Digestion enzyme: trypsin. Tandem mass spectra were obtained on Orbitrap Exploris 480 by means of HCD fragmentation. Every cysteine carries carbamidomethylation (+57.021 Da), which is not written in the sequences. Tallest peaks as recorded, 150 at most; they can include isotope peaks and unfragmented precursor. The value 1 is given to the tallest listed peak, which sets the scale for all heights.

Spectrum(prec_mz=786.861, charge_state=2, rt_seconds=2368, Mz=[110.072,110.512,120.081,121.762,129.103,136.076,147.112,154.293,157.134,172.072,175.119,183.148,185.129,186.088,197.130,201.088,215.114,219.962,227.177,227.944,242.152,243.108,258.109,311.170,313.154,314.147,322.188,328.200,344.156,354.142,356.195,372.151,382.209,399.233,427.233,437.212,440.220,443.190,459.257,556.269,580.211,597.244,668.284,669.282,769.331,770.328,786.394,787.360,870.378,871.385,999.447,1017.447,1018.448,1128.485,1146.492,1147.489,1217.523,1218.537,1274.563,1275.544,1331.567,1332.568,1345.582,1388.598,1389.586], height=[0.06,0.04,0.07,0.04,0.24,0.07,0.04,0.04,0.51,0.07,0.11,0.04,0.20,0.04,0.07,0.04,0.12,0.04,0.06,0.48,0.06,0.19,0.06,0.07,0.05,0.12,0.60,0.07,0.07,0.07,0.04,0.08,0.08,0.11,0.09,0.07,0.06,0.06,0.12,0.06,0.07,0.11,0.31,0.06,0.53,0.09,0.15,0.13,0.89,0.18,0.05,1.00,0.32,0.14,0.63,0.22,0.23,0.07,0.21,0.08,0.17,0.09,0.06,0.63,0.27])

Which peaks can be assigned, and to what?
y1 +R (175.119), y2 +F (322.188), y3 +D (437.212), y4 +C (597.244), y5 +A (668.284), y6 +T (769.331), y7 +T (870.378), y8 +F (1017.447), y9 +E (1146.492), y10 +A (1217.523), y11 +G (1274.563), y12 +G (1331.567), y13 +G (1388.598), b2 +AL (185.129), b3 +G (242.152), b5 +GG (356.195), b6 +A (427.233), b7 +E (556.269), y4-17 (580.211), y8-18 (999.447), y9-18 (1128.485), a2 (157.134), a5 (328.200), a6 (399.233), internal GGG (172.072), internal GGA (186.088), internal AE (201.088), internal GGGA (243.108), internal GAE (258.109), F immonium (120.081), y5+i (669.282), y6+i (770.328), y7+i (871.385), y8+i (1018.448), y9+i (1147.489), y10+i (1218.537), y12+i (1332.568)

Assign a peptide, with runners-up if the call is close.
ALGGGAEFTTACDFR
Confidence: almost certain, 99%

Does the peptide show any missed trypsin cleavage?
Count: 0.

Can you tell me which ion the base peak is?
The ion at m/z 1017.447 is y8, corresponding to the last 8 residues (FTTACDFR), charge 1+.